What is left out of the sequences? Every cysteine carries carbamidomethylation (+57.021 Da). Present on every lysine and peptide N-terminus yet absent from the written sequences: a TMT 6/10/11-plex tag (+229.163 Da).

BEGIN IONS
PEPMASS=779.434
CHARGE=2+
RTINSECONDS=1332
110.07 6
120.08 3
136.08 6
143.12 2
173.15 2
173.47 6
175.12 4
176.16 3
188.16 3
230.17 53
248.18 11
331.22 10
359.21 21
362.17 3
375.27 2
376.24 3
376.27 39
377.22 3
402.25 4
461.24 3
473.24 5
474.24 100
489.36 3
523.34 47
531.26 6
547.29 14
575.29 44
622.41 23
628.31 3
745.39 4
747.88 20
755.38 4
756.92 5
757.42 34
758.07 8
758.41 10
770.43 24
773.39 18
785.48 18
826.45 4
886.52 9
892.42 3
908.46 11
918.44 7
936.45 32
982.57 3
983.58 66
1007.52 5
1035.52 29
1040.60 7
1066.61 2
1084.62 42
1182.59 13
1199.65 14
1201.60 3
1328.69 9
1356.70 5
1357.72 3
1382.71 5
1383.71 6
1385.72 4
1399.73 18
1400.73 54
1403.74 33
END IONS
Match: EDTPTYVFK
ID confidence: 0.99
PTMs: only the fixed ones
Calculated monoisotopic mass: 1556.8492 Da
Share of listed intensity explained: 69%
Protein: Peroxidase (CTHT_0054130, G0SBM7)
Protein's organism: Chaetomium thermophilum
Neutral mass: 1556.853 Da
Annotated peaks:
y1: 376.27
y2: 523.34
y3: 622.41
y4: 785.48
y5: 886.52
y6: 983.58
y7: 1084.62
y8: 1199.65
b1: 359.21
b2: 474.24
b3: 575.29
b5: 773.39
b6: 936.45
b7: 1035.52
b8: 1182.59
y7-H2O: 1066.61
b5-H2O: 755.38
b6-H2O: 918.44
a1: 331.22
a3: 547.29
a5: 745.39
a6: 908.46
a7: 1007.52
precursor-H2O^2: 770.43
internal-PTY: 362.17
internal-PTYV: 461.24
immonium F: 120.08
immonium Y: 136.08
tag ion: 230.17

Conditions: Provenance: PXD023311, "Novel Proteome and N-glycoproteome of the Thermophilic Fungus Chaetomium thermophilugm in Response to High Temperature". Sample species: Thermochaetoides thermophila. Recorded for this sample: strain: CGMCC 3.17990; material: mycelium; medium: CCM medium; time: 3 days growth; temperature: 30, 50 and 55 °C mixed in one TMT set; fraction: 15. Digestion enzyme: trypsin. Spectra from Q Exactive Plus, fragmentation method HCD.